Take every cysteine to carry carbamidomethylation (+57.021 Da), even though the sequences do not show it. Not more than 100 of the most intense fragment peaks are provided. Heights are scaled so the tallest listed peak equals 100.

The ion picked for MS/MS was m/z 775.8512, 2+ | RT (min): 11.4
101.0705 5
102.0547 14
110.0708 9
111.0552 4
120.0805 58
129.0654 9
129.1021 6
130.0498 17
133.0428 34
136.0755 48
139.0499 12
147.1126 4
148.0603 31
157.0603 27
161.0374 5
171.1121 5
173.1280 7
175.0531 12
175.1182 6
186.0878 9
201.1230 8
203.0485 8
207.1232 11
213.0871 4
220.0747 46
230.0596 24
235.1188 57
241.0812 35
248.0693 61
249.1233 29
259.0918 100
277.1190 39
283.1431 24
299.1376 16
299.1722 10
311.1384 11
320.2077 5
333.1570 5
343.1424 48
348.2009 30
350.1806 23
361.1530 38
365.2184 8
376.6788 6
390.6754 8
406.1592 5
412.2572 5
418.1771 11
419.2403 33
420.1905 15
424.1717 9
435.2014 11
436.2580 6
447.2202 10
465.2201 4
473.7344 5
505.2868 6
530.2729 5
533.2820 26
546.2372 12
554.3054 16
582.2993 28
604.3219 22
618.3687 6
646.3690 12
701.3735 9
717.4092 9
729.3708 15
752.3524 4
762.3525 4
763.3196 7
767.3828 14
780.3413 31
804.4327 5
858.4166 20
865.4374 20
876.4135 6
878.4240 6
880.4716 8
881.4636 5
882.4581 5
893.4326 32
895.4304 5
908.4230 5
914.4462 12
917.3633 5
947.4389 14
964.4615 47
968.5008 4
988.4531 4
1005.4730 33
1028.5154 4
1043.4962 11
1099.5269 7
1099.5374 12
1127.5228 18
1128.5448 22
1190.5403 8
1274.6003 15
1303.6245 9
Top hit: CSLGQPHIAYFEE
Conf.: 99%
PTMs: only the fixed ones | Precursor mass error: +0.5 ppm | Explained intensity: 71% | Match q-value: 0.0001 | Neutral mass: 1549.688 Da
Fragment annotation: y2-H2O+ 259.09 | b2+ 248.07 | imm F 120.08 | PH internal 235.12 | b3-H2O+ 343.14 | imm Y 136.08 | b9+ 964.46 | a2+ 220.07 | FE internal 277.12 | b3+ 361.15 | a1+ 133.04 | PHIA internal 419.24 | y8+ 1005.47 | b8+ 893.43 | b7+ 780.34 | y1+ 148.06 | PHI internal 348.20 | FE-CO internal 249.12 | PHIAY internal 582.30 | b2-H2O+ 230.06 | YF-CO internal 283.14 | a8+ 865.44 | b10+ 1127.52 | y1-H2O+ 130.05 | PHIAYF internal 729.37 | b11+ 1274.60 | b9-NH3+ 947.44 | imm E 102.05 | a10+ 1099.54 | b5+ 546.24 | PH-CO internal 207.12 | YF internal 311.14 | b4+ 418.18 | b8++ 447.22 | LGQ internal 299.17 | y11+ 1303.62 | y3+ 424.17 | imm H 110.07 | GQ internal 186.09 | SL internal 201.12 | y10+ 1190.54 | b7++ 390.68 | b7-NH3+ 763.32 | SL-CO internal 173.13 | b8-NH3+ 876.41 | b9-H2O++ 473.73 | y3-H2O+ 406.16 | LG internal 171.11 | a3+ 333.16 | imm Q 101.07 | y7+ 908.42 | a7+ 752.35

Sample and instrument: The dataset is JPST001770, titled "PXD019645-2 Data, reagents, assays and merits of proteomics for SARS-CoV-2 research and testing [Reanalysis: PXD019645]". Protease used: trypsin. Instrument: Orbitrap Fusion Lumos.